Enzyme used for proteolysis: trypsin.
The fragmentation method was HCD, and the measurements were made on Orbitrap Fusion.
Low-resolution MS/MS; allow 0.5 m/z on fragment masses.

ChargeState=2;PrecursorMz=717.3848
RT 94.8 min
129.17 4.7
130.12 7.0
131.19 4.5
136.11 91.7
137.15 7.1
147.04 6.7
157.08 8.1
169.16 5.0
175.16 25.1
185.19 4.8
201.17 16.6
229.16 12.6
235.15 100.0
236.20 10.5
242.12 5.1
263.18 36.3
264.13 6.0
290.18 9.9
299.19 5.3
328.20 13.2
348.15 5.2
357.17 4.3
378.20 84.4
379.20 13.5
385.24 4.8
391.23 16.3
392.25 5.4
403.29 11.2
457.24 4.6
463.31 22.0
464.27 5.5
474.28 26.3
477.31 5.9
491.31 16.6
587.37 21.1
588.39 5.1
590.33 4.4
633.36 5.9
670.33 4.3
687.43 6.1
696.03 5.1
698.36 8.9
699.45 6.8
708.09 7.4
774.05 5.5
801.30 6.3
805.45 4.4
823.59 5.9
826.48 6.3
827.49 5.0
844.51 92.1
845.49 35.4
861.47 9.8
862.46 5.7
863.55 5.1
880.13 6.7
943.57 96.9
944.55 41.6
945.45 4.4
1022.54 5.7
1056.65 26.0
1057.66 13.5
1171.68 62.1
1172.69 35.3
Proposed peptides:
  YVDIVEQLAIDR	99%
PTMs: none | Monoisotopic mass: 1432.7562 Da | Share of listed intensity explained: 70% | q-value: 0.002 | Measured neutral mass: 1432.755 Da
Marked peaks: 157.08 = y1-H2O | 175.16 = y1 | 235.15 = a2 | 263.18 = b2 | 290.18 = y2 | 378.20 = b3 | 379.20 = b3 isotope | 385.24 = y3-H2O | 403.29 = y3 | 457.24 = y4-NH3 | 463.31 = a4 | 474.28 = y4 | 491.31 = b4 | 587.37 = y5 | 588.39 = y5 isotope | 590.33 = b5 | 698.36 = y6-NH3 | 826.48 = y7-H2O | 844.51 = y7 | 845.49 = y7 isotope | 943.57 = y8 | 944.55 = y8 isotope | 1056.65 = y9 | 1057.66 = y9 isotope | 1171.68 = y10 | 1172.69 = y10 isotope